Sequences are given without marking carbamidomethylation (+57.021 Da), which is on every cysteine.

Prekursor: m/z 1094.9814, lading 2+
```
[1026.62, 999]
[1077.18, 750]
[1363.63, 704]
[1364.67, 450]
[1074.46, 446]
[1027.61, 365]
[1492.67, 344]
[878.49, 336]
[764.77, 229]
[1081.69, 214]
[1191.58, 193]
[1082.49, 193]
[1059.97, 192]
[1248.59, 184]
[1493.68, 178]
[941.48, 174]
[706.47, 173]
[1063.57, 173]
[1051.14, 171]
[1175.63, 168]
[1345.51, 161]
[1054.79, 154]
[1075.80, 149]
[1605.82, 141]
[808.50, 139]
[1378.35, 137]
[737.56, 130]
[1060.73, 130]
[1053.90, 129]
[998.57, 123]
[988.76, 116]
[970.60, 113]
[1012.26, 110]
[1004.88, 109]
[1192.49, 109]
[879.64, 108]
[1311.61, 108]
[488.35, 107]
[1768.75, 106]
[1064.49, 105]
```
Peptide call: ASMMYLEN[Deamidated]GTPDTAAM[Oxidation]ALER - 90%
Formula: C90H145N23O34S3
Calculated mass: 2187.9486 Da
Error: -0.2 ppm
Cleavages seen: 9 of 19
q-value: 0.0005
From protein: Gamma-soluble NSF attachment protein (Napg, Q9CWZ7)
Precursor neutral mass: 2187.948 Da
Order not fixed by the main ion series: A1-M4, T10-D12, T13-A14, A15-M16, A17-R20
Identified fragments: y4 = 488.35, y6 = 706.47, b7-H2O = 808.50, y8 = 878.49, y8 isotope = 879.64, b8 = 941.48, b9 = 998.57, y11 = 1191.58, y11 isotope = 1192.49, y12 = 1248.59, b12 = 1311.61, y13 = 1363.63, y13 isotope = 1364.67, y14 = 1492.67, y14 isotope = 1493.68, y15 = 1605.82, y16 = 1768.75

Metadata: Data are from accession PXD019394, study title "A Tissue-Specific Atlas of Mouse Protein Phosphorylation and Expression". The sample originates from Mus musculus. Sample details: run type: fraction series; material: brain; extract: whole proteome, in-gel tryptic digest; fraction: 9. The proteins had been digested by trypsin. Fragmentation by CID; spectra measured on LTQ Orbitrap. The fragment scans are low resolution (about ±0.5 m/z).